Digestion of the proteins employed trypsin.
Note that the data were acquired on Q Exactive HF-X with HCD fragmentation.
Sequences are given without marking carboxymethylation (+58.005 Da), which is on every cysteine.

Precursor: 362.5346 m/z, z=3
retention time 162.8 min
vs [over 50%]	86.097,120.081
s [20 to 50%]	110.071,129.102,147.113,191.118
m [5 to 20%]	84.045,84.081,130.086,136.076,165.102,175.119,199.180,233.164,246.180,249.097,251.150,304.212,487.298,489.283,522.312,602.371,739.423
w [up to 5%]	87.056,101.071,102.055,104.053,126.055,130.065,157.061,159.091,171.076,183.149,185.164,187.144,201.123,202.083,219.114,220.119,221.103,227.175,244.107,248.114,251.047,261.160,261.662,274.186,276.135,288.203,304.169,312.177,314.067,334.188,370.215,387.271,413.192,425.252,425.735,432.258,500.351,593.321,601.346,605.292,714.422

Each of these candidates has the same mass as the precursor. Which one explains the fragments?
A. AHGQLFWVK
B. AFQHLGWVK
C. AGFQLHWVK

The answer is AFQHLGWVK, option B. Matching b and y ions: 3 for A, 8 for B and 4 for C.

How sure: 99%
Identified fragments:
y1 +K: 147.113
y2 +V: 246.180
y3 +W: 432.258
y4 +G: 489.283
y5 +L: 602.371
y6 +H: 739.423
y6 2+: 370.215
b2 +AF: 219.114
y1-H2O: 129.102
y1-NH3: 130.086
y7-NH3 2+: 425.735
a2: 191.118
int. GW: 244.107
int. HL: 251.150
int. FQ: 276.135
int. FQH: 413.192
immonium Q-NH3: 84.045
immonium K-NH3: 84.081
immonium L/I: 86.097
immonium Q: 101.071
immonium H: 110.071
immonium F: 120.081
immonium W: 159.091